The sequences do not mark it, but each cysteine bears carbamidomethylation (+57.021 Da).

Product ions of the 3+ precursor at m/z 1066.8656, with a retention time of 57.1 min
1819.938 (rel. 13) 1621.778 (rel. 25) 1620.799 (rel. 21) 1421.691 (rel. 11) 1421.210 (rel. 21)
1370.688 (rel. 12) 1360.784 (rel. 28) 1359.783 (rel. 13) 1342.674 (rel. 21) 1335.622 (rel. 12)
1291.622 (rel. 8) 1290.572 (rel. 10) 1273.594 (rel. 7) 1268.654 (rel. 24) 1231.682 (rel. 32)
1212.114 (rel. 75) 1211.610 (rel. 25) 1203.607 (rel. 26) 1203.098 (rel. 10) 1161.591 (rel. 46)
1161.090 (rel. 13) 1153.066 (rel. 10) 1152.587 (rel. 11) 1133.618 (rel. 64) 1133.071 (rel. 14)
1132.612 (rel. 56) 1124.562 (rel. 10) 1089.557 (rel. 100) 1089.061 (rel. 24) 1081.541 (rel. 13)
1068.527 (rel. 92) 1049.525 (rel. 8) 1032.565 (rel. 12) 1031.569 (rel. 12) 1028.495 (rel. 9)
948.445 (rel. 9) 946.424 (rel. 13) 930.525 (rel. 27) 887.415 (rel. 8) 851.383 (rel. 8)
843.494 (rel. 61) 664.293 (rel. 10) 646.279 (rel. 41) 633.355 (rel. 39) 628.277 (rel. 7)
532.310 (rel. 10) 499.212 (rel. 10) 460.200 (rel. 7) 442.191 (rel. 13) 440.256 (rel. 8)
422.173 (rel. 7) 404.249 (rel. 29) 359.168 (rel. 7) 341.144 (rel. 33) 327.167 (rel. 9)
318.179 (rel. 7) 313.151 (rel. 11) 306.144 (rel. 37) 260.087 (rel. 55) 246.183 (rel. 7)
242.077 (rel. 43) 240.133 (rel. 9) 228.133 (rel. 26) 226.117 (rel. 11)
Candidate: DGSVTGFITGSPNFSENEKVTTSPITQGTVK - almost certain, 99%
Mods: none; Molecular formula: C138H220N36O51; Precursor error: +0.7 ppm; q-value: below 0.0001; Protein match: Uncharacterized protein (PHATRDRAFT_49618, B7GB85); Position in protein: 912-942; Organism: Phaeodactylum tricornutum; Order taken from the database: D1-S3, V4-T5, G6-F7, G10-S11, P12-E18, P24-I25, G28-T29, V30-K31
Fragment matches:
242.077 → b3-18
246.183 → y2
260.087 → b3
306.144 → internal-TGF
318.179 → internal-GFI
341.144 → b4-18
404.249 → y4
442.191 → b5-18
460.200 → b5
499.212 → b6-18
532.310 → y5
633.355 → y6
646.279 → b7-18
664.293 → b7
843.494 → y8
930.525 → y9
1031.569 → y10
1032.565 → y10 iso1
1089.061 → y20^2+
1132.612 → y11
1133.618 → y11 iso1
1152.587 → y22-17^2+
1161.090 → y22^2+
1203.098 → y23-17^2+
1203.607 → y23-17^2+ iso1
1211.610 → y23^2+
1231.682 → y12
1359.783 → y13

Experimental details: Sample species: Phaeodactylum tricornutum. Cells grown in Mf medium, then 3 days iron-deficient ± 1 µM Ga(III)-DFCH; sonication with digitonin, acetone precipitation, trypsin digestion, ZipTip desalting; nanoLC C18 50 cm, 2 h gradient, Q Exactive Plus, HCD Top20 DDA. Sample details: material: cells. Enzyme used for proteolysis: trypsin. These spectra were measured on Q Exactive Plus.